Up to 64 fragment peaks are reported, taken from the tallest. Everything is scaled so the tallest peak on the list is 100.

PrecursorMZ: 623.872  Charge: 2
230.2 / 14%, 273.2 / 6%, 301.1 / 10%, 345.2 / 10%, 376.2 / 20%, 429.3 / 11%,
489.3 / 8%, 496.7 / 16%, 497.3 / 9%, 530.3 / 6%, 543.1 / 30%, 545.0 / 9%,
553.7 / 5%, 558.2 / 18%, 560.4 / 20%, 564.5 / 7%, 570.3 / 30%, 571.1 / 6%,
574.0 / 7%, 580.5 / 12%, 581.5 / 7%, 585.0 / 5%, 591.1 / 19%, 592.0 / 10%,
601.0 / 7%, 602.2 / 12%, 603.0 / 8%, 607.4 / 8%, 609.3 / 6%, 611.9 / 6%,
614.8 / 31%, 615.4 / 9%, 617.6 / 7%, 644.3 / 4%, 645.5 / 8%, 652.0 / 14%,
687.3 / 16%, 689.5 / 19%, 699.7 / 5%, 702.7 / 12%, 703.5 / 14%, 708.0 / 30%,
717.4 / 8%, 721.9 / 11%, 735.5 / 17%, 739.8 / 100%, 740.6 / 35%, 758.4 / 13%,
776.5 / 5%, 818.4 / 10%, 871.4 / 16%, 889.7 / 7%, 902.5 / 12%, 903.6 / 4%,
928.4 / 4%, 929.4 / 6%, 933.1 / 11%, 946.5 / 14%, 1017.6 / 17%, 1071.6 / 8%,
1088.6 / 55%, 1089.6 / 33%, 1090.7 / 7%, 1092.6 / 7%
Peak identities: y1 (376.2), y2 (489.3), y3 (560.4), y4 (689.5), y4++ (345.2), y5 (818.4), y6 (946.5), b1 (301.1), b2 (429.3), b3 (558.2), b4 (687.3), b5 (758.4), b6 (871.4), y6-H2O (928.4), y6-NH3 (929.4), a1 (273.2), a3 (530.3), precursor-H2O++ (614.8)
Possible peptides:
- [+229.1629]-AQEEALK[+229.1629]: high, 99%
Calculated monoisotopic mass: 1245.7334 Da | Matched intensity: 26% | Backbone bonds with an ion: 6 of 6 | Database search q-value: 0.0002 | Source protein: Intercellular adhesion molecule 1 (Icam1, Q00238) | Observed mass: 1245.729 Da

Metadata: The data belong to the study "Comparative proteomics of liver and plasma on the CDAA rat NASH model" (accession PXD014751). The material is from Rattus norvegicus. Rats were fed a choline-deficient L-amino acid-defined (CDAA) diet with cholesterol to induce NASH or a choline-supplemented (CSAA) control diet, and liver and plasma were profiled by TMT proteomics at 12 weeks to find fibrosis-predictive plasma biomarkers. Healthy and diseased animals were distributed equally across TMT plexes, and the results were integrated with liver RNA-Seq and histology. The sample: strain: Han Wistar (RjHan:WI); time: 12 weeks on diet; diet: CDAA and CSAA animals mixed in one TMT plex. Proteolytic enzyme: trypsin. Instrument used: Orbitrap Fusion Lumos. Fragmentation used: CID. Fragment masses are of low resolution, good to about 0.5 m/z.